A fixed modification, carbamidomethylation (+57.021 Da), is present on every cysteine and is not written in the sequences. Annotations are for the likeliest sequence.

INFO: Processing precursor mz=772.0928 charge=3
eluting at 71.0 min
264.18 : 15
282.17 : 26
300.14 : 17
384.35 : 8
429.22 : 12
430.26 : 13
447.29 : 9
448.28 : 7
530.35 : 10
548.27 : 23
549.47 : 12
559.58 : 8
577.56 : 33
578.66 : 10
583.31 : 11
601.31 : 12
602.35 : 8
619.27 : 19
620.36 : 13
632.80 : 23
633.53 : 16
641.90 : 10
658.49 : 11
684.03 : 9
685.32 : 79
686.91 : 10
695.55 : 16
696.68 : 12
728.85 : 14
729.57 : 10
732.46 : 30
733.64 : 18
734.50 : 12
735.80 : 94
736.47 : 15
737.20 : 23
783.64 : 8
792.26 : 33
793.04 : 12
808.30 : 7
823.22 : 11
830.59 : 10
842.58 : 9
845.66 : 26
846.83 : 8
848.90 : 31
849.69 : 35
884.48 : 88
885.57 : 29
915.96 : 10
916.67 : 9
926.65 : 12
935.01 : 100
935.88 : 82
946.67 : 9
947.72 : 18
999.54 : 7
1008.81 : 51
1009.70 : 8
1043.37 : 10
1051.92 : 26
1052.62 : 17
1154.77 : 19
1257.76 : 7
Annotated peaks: y4 = 430.26, y10²⁺ = 577.56, y13²⁺ = 735.80, y14²⁺ = 792.26, y15²⁺ = 848.90, y16²⁺ = 884.48, y17²⁺ = 935.01, y19²⁺ = 1051.92, b3 = 300.14, b4 = 447.29, b5 = 548.27, b6 = 619.27, b7 = 732.46, b9 = 946.67, b3-H2O = 282.17, b4-H2O = 429.22, b5-H2O = 530.35, b6-H2O = 601.31, y12²⁺ or b13-H2O²⁺ = 685.32, b7 13C = 733.64
ID: DPSFTALLTSQPQIQKEIVAK (0.99)
PTMs: none | Chemical formula: C104H172N26O33 | Cleavages seen: 10 of 20 | Precursor neutral mass: 2313.257 Da | Order taken from the database: D1-P2, S10-Q11, P12-E17, I18-K21

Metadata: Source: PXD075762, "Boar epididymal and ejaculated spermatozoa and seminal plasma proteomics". Species: Sus scrofa domesticus. Recorded for this sample: strain: Pietrain; material: epididymal spermatozoa; health: mature fertile; fraction: gel band 14; extract: SDS extraction, SDS-PAGE in-gel tryptic digest. The enzyme used for digestion was trypsin. Spectra were acquired by CID fragmentation; the instrument was LTQ Orbitrap Velos. MS2 resolution: low (0.5 m/z tolerance).